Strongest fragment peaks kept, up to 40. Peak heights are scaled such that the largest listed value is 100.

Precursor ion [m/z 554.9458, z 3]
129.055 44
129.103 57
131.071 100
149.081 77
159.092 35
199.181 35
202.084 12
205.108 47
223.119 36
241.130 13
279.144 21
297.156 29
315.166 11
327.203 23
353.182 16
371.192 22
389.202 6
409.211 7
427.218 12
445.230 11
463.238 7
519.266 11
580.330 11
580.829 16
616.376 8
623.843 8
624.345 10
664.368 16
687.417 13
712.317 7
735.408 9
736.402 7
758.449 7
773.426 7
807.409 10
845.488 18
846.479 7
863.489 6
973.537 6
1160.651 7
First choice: NSAAGASMQSAANITLR [90%]
Theoretical neutral mass: 1661.8155 Da
Precursor mass error: +0.0 ppm
Cleavages seen: 6 of 16
Source protein: Pyruvate kinase (PF3D7_0626800, C6KTA4)
Residues: 8-24
Organism: Plasmodium falciparum
Precursor neutral mass: 1661.816 Da
Stretches of unproven order: N1-S2, A3-M8, N13-R17
What each peak is:
616.376 → y5
687.417 → y6
758.449 → y7
845.488 → y8
973.537 → y9
202.084 → b2

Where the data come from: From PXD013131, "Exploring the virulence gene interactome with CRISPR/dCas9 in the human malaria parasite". Organism(s): Plasmodium falciparum 3D7. The sample: strain: 3D7. Digest: trypsin. Acquisition: HCD on Q Exactive HF-X.